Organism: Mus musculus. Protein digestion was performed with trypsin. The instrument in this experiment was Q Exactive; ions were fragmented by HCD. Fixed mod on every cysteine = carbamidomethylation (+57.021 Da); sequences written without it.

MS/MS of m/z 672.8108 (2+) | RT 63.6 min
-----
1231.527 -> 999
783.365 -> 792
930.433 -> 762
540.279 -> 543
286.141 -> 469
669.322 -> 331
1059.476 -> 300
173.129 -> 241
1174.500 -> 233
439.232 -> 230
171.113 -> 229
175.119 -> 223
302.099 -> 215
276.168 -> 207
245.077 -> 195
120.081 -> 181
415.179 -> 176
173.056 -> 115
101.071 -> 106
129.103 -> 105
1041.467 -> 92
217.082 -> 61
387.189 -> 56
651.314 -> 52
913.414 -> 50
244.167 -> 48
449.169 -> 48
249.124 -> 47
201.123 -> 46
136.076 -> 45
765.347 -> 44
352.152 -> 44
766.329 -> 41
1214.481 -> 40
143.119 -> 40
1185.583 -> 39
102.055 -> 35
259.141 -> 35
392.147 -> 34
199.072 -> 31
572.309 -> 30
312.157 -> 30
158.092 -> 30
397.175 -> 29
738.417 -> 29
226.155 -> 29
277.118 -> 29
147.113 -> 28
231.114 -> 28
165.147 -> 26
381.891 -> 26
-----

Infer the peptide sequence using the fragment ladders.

For precursor m/z 672.8108 and charge 2+: neutral mass 1343.607 Da.

y ladder, read from the C-terminal end, beginning with water plus a proton (19.018):
y1 175.119: +156.101 = R
y2 276.168: +101.049 = T
y3 439.232: +163.064 = Y
y4 540.279: +101.047 = T
y5 669.322: +129.043 = E
y6 783.365: +114.043 = N
y7 930.433: +147.068 = F
y8 1059.476: +129.043 = E
y9 1174.500: +115.024 = D
y10 1231.527: +57.027 = G
MH+ exceeds the last y ion by 113.09, corresponding to L/I

Stepping through the b ions from the N-terminus, beginning from a proton (1.007):
b2 171.113: +170.106 = possibly A + V, or G + L/I
b3 286.141: +115.028 = D
b4 415.179: +129.038 = E

The match is the peptide IGDEFNETYTR. Its calculated mass is 1343.599 Da. The steps do not tell L from I, so the letters chosen there are not shown by the ladders.

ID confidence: 0.99
Marked peaks: {"y10": 1231.527, "y6": 783.365, "y7": 930.433, "y4": 540.279, "b3": 286.141, "y5": 669.322, "y8": 1059.476, "y9": 1174.500, "y3": 439.232, "b2": 171.113, "y1": 175.119, "int. GDE": 302.099, "y2": 276.168, "int. DE": 245.077, "imm(F)": 120.081, "b4": 415.179, "int. GD": 173.056, "y8-18": 1041.467, "int. DE-28": 217.082, "a4": 387.189, "y5-18": 651.314, "y7-17": 913.414, "int. GDEF": 449.169, "int. EF-28": 249.124, "imm(Y)": 136.076, "y6-18": 765.347, "a2": 143.119, "imm(E)": 102.055, "y2-17": 259.141, "int. DEF": 392.147, "y1-17": 158.092, "b4-18": 397.175, "int. EF": 277.118}